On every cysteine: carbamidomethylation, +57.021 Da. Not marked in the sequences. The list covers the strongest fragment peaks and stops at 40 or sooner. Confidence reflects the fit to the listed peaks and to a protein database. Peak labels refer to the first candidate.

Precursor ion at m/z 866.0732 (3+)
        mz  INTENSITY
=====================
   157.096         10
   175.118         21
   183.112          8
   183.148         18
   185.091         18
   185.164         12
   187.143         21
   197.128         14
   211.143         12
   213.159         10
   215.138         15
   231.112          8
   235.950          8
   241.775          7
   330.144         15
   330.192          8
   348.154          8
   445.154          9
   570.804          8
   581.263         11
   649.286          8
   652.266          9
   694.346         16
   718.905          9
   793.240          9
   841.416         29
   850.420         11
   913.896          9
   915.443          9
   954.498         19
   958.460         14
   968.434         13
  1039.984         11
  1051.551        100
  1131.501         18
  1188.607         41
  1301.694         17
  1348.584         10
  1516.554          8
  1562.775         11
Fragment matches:
175.12: y1
581.26: y4
694.35: y5
841.42: y6
954.50: y7
1051.55: y8
1188.61: y9
1301.69: y10
1562.78: y12
850.42: y13++
958.46: y15++
1039.98: y16++
157.10: int(PS-CO)
183.15: int(LP-CO)
185.09: int(PS)
187.14: int(TI-CO)
197.13: int(TI-H2O)
211.14: int(LP)
215.14: int(TI)
330.14: int(PSY-H2O)
348.15: int(PSY)
Putative IDs:
1. GLPSYYSEHCTIHPLFLYNER [confident]
Modifications: only the fixed ones
Matched intensity: 71%
Bond coverage: 12 of 20
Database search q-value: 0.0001
Order not shown by the fragments: G1-Y5, S7-E8, C10-T11, Y18-E20

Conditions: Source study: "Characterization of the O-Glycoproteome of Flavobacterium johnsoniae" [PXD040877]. Material from Flavobacterium johnsoniae UW101 was analysed. Sample details: strain: UW101; material: soluble fraction; extract: SDS-PAGE gel bands, trypsin digest. The enzyme used for digestion was trypsin. Analysis was carried out on Orbitrap Fusion Lumos.